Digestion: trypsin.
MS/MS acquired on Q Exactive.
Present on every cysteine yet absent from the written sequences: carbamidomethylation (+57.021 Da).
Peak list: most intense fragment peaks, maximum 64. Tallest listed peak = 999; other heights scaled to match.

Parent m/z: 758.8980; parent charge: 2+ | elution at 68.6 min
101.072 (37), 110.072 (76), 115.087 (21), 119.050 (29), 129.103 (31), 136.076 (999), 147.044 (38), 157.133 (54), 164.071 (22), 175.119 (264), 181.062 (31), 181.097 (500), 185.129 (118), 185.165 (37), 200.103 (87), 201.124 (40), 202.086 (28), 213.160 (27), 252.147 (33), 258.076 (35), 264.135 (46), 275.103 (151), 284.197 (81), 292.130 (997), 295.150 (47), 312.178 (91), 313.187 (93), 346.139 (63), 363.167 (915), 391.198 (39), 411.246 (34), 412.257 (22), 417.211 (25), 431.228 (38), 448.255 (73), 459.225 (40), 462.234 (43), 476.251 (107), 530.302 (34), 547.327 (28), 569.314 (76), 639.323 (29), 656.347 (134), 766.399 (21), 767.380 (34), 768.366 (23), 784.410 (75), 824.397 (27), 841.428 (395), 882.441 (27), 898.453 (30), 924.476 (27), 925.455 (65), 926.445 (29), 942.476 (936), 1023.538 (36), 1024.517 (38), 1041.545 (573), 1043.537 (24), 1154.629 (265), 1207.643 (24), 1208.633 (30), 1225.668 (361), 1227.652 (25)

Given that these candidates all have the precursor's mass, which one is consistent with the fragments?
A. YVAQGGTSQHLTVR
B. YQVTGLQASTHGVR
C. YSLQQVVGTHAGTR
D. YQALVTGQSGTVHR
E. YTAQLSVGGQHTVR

D fits best.

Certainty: 0.99
Fragment assignments: 101.072 immonium Q, 110.072 immonium H, 136.076 immonium Y, 157.133 AL-CO internal, 175.119 y1, 185.129 AL internal, 185.165 LV-CO internal, 200.103 QA internal, 201.124 VT internal, 213.160 LV internal, 264.135 a2, 275.103 b2-NH3, 284.197 ALV internal, 292.130 b2, 295.150 y2-NH3, 312.178 y2, 313.187 QAL internal, 346.139 b3-NH3, 363.167 b3, 411.246 y3, 412.257 QALV internal, 448.255 a4, 459.225 b4-NH3, 476.251 b4, 569.314 y5, 639.323 y6-NH3, 656.347 y6, 766.399 y7-H2O, 767.380 y7-NH3, 784.410 y7, 824.397 y8-NH3, 841.428 y8, 925.455 y9-NH3, 942.476 y9, 1023.538 y10-H2O, 1024.517 y10-NH3, 1041.545 y10, 1154.629 y11, 1208.633 y12-NH3, 1225.668 y12